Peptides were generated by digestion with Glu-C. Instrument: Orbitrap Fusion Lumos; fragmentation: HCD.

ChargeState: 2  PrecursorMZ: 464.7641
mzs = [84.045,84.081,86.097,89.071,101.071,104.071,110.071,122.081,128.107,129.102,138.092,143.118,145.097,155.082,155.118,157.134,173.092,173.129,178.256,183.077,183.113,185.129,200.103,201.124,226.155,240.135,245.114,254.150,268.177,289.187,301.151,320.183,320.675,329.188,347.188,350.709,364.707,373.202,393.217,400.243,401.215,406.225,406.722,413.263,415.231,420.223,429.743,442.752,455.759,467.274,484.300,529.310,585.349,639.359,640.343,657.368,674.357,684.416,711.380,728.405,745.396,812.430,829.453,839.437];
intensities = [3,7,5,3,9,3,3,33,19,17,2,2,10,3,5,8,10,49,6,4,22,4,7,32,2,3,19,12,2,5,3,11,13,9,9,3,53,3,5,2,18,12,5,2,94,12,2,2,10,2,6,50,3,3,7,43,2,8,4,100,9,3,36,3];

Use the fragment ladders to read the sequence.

The neutral mass of the precursor (m/z 464.7641, 2+) is 927.514 Da.

Beginning at water plus a proton (19.018), read the y ions from the C-terminus:
y2 245.114: +226.096 = a gap (could be E + P, in either order)
y3 401.215: +156.101 = R
y4 529.310: +128.095 = K
y5 657.368: +128.058 = Q
y6 728.405: +71.037 = A
y7 829.453: +101.048 = T
Spacing between the final y ion and MH+: 99.07 = V

For the b series, read from the N-terminus and start from a proton (1.007):
b2 201.124: +200.117 = a gap (could be L/I + S, or T + V, in either order)
b ion 684.416: +483.292 = an unresolved gap
MH+ less water exceeds the last b ion by 226.09, corresponding to a gap (could be E + P, in either order)

These steps get as far as VTAQKR{226.096}, leaving the gaps open.

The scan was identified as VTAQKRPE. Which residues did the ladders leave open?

PE accounts for the 226.096 gap (calc. 226.095).
Its calculated mass is 927.514 Da, and the precursor gives 927.514.

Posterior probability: 99%
Ions assigned: 245.114 y2 | 401.215 y3 | 529.310 y4 | 657.368 y5 | 329.188 y5 2+ | 728.405 y6 | 364.707 y6 2+ | 829.453 y7 | 415.231 y7 2+ | 201.124 b2 | 684.416 b6 | 639.359 y5-H2O | 640.343 y5-NH3 | 320.183 y5-H2O 2+ | 320.675 y5-NH3 2+ | 711.380 y6-NH3 | 812.430 y7-NH3 | 406.225 y7-H2O 2+ | 183.113 b2-H2O | 254.150 b3-H2O | 173.129 a2 | 455.759 p-H2O 2+ | 145.097 TA-CO internal | 155.082 TA-H2O internal | 173.092 TA internal | 200.103 AQ internal | 301.151 TAQ internal | 413.263 QKR internal | 484.300 AQKR internal | 84.045 imm. E-H2O | 84.081 imm. K-NH3 | 101.071 imm. Q